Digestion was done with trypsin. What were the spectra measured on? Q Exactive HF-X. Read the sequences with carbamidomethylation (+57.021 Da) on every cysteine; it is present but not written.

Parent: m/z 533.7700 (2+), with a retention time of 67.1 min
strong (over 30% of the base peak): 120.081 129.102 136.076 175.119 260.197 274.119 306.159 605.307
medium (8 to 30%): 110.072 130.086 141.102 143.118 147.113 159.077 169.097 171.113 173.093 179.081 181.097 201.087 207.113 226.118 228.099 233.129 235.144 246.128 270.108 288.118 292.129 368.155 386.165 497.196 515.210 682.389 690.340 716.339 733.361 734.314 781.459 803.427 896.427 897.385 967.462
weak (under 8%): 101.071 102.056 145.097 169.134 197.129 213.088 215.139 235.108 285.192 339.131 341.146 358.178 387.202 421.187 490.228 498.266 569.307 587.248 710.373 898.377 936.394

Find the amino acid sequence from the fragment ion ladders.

Precursor m/z 533.7700 at 2+ works out to 1065.525 Da neutral mass.

Start at 19.018 (water plus a proton) and follow the y series from the C-terminus:
y1 175.119: +156.101 = R
y2 306.159: +131.040 = M
y3 421.187: +115.028 = D
y5 605.307: +184.120 = a gap that could be A + L/I
y6 733.361: +128.054 = Q
y7 896.427: +163.066 = Y
y8 967.462: +71.035 = A
From the last y ion to the intact peptide (MH+): 99.07 = V

Reading, N- to C-terminus: VAYQ(184.120 Da)DMR (unresolved stretches are given as masses).

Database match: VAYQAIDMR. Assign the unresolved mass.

- AI: calculated 184.121, observed 184.120
Its calculated mass is 1065.528 Da, and the precursor gives 1065.525.

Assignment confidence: 99%
Interpreted peaks: 175.119: y1, 306.159: y2, 421.187: y3, 605.307: y5, 733.361: y6, 896.427: y7, 967.462: y8, 171.113: b2, 716.339: y6-NH3, 358.178: y6-H2O²⁺, 143.118: a2, 101.071: imm(Q), 136.076: imm(Y)